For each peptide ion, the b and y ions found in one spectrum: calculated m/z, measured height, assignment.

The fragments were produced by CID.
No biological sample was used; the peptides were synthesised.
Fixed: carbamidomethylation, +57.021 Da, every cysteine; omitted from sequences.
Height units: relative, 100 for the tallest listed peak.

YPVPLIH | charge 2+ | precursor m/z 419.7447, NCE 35
(156.077 | 14) <y1>;(240.152 | 4) <y4^2+>
(261.123 | 33) <b2>;(269.161 | 4) <y2>
(289.687 | 17) <y5^2+>;(338.213 | 90) <y6^2+>
(360.192 | 41) <b3>;(382.245 | 2) <y3>
(479.298 | 100) <y4>;(578.366 | 57) <y5>
(675.419 | 20) <y6>;(683.413 | 19) <b6>

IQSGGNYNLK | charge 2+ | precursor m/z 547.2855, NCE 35
(242.150 | 27) <b2>;(329.182 | 5) <b3>
(374.240 | 2) <y3>;(490.743 | 10) <y9^2+>
(651.346 | 1) <y5>;(708.367 | 3) <y6>
(765.389 | 12) <y7>;(834.374 | 4) <b8>
(852.421 | 100) <y8>;(947.458 | 2) <b9>

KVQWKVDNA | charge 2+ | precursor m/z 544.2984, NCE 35
(204.098 | 17) <y2>;(228.171 | 17) <b2>
(319.125 | 15) <y3>;(356.229 | 22) <b3>
(418.193 | 9) <y4>;(430.717 | 100) <y7^2+>
(442.753 | 89) <b7^2+>;(480.251 | 11) <y8^2+>
(499.775 | 74) <b8^2+>;(670.404 | 37) <b5>
(732.367 | 80) <y6>;(769.472 | 50) <b6>
(860.426 | 98) <y7>;(884.499 | 70) <b7>
(959.495 | 96) <y8>;(998.542 | 2) <b8>

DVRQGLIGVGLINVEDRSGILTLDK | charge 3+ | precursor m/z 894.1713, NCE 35
(375.224 | 5) <y3>;(476.271 | 16) <y4>
(498.285 | 5) <b10^2+>;(501.801 | 47) <y9^2+>
(559.314 | 11) <y10^2+>;(589.356 | 11) <y5>
(782.452 | 5) <b7>;(786.933 | 5) <y14^2+>
(839.473 | 5) <b8>;(846.493 | 5) <y8>
(871.986 | 11) <y16^2+>;(918.010 | 11) <b17^2+>
(938.542 | 11) <b9>;(961.526 | 5) <b18^2+>
(990.037 | 26) <b19^2+>;(995.563 | 16) <b10>
(1006.573 | 5) <y19^2+>;(1046.579 | 53) <b20^2+>
(1091.626 | 5) <y21^2+>;(1103.121 | 53) <b21^2+>
(1108.647 | 16) <b11>;(1153.645 | 42) <b22^2+>
(1155.655 | 11) <y22^2+>;(1210.187 | 68) <b23^2+>
(1221.731 | 5) <b12>;(1246.664 | 11) <y11>
(1267.700 | 100) <b24^2+>;(1459.775 | 11) <y13>
(1563.885 | 11) <b15>;(1678.912 | 21) <b16>